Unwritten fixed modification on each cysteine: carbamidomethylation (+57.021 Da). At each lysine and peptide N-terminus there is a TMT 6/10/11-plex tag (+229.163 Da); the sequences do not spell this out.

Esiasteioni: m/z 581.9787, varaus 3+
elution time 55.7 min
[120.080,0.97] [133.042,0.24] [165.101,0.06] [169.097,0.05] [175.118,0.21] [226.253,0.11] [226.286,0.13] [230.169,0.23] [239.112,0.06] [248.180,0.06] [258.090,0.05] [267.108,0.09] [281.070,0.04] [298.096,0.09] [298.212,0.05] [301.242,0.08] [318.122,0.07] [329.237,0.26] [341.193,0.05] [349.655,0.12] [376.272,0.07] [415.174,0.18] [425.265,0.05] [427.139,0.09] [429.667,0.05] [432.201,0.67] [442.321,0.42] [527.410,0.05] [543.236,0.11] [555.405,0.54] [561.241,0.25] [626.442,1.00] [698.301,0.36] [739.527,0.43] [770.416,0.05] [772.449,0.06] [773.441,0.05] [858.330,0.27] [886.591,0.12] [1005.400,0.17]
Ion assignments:
b4: 626.442
immonium F: 120.080
y3: 432.201
b3: 555.405
b5: 739.527
b2: 442.321
y5: 698.301
y6: 858.330
b1: 329.237
y4: 561.241
immonium C(cam): 133.042
tag ion: 230.169
y1: 175.118
y3-NH3: 415.174
y7: 1005.400
b6: 886.591
y5 2+: 349.655
y4-H2O: 543.236
internal CHE: 427.139
internal HE: 267.108
internal CH: 298.096
a1: 301.242
y2-NH3: 318.122
internal HE-CO: 239.112
internal PC: 258.090
a3: 527.410
y6 2+: 429.667
internal LLA: 298.212
Potential peptides:
1. VLLALFCHEPCR (0.99)
Formula: C75[13C]4H127N20[15N]O19S2
Calculated mass: 1742.9163 Da
Intensity explained: 90%
Cleavages seen: 10 of 11
Organism: Homo sapiens

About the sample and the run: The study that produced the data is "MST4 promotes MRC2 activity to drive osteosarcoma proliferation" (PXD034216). The sample derives from Homo sapiens. Sample details: strain: SaOS-2; material: osteosarcoma cells; tmt mix: MST4 overexpression and empty vector control, three replicates each. Digestion of the proteins employed trypsin. Instrument: Orbitrap Fusion; fragmentation: HCD.